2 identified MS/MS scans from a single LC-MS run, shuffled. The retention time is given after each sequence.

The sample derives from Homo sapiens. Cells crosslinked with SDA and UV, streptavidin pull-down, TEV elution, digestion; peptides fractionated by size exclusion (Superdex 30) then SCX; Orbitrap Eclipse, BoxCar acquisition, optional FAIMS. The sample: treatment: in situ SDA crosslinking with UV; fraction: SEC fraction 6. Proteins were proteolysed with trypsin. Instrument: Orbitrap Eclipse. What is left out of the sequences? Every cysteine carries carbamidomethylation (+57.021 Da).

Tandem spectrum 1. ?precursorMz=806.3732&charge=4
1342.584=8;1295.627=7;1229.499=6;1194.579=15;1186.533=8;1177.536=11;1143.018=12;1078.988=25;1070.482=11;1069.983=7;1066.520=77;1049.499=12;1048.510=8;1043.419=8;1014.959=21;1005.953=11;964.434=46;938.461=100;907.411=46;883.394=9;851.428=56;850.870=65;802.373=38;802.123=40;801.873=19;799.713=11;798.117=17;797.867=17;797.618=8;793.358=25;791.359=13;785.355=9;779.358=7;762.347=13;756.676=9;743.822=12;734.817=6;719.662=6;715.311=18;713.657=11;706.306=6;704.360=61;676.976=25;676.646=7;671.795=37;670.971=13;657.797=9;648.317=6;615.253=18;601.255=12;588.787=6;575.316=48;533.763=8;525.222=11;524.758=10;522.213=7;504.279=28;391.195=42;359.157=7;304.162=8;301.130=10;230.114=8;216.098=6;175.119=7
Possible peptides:
#1 YHSHPGFGCWLSGVDINTQQSFEALSER, 99%
Interpreted peaks: 175.119 -> y1; 216.098 -> internal NT; 230.114 -> internal TQ; 301.130 -> b2; 304.162 -> y2; 359.157 -> internal SGVD; 391.195 -> y3; 504.279 -> y4; 522.213 -> b9^2; 524.758 -> y9-H2O^2; 525.222 -> b4; 533.763 -> y9^2; 575.316 -> y5; 588.787 -> y10-H2O^2; 615.253 -> b10^2; 648.317 -> y11^2; 671.795 -> b11^2; 676.976 -> b18^3; 704.360 -> y6; 706.306 -> b12-H2O^2; 715.311 -> b12^2; 719.662 -> b19^3; 734.817 -> b13-H2O^2; 743.822 -> b13^2; 762.347 -> b20^3; 791.359 -> b21^3; 793.358 -> b14^2; 801.873 -> parent-H2O^4; 802.123 -> parent-NH3^4; 802.373 -> parent-NH3^4 iso1; 850.870 -> b15^2; 851.428 -> y7; 883.394 -> b8; 907.411 -> b16^2; 938.461 -> y8; 964.434 -> b17^2; 1005.953 -> b18-H2O^2; 1014.959 -> b18^2; 1043.419 -> b9; 1048.510 -> y9-H2O; 1049.499 -> y9-NH3; 1066.520 -> y9; 1069.983 -> b19-H2O^2; 1070.482 -> b19-NH3^2; 1078.988 -> b19^2; 1143.018 -> b20^2; 1186.533 -> b21^2; 1194.579 -> y10; 1229.499 -> b10; 1295.627 -> y11; 1342.584 -> b11
tR = 30.3 min

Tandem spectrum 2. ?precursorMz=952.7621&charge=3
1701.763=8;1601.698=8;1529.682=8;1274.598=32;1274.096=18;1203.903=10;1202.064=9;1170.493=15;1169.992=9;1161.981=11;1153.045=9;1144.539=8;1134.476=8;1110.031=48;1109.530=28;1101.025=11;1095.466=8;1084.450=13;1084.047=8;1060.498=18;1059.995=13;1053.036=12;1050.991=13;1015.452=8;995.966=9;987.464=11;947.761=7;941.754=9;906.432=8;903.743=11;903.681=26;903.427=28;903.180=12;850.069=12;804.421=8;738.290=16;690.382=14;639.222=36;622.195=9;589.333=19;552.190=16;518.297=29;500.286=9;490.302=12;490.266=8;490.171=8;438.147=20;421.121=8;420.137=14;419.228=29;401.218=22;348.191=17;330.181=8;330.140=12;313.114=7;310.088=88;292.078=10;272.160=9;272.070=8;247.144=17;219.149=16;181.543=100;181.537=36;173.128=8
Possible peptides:
#1 FVTAVATGGPDNQVHFEGYQVSNQCM, 99%
Interpreted peaks: 219.149 -> a2; 247.144 -> b2; 272.160 -> internal VTA; 292.078 -> y2-H2O; 310.088 -> y2; 330.140 -> internal SNQ; 330.181 -> b3-H2O; 348.191 -> b3; 401.218 -> b4-H2O; 419.228 -> b4; 420.137 -> y3-H2O; 421.121 -> y3-NH3; 438.147 -> y3; 490.171 -> internal SNQC; 490.302 -> a5; 500.286 -> b5-H2O; 518.297 -> b5; 552.190 -> y4; 589.333 -> b6; 622.195 -> y5-NH3; 639.222 -> y5; 690.382 -> b7; 738.290 -> y6; 804.421 -> b9; 903.743 -> y25^3; 995.966 -> b19^2; 1050.991 -> b20-H2O^2; 1059.995 -> b20^2; 1060.498 -> b20^2 iso1; 1101.025 -> b21-NH3^2; 1109.530 -> b21^2; 1110.031 -> b21^2 iso1; 1134.476 -> y20^2; 1144.539 -> b22-NH3^2; 1153.045 -> b22^2; 1169.992 -> y21^2; 1170.493 -> y21^2 iso1; 1274.096 -> b24^2; 1274.598 -> b24^2 iso1
tR = 24.9 min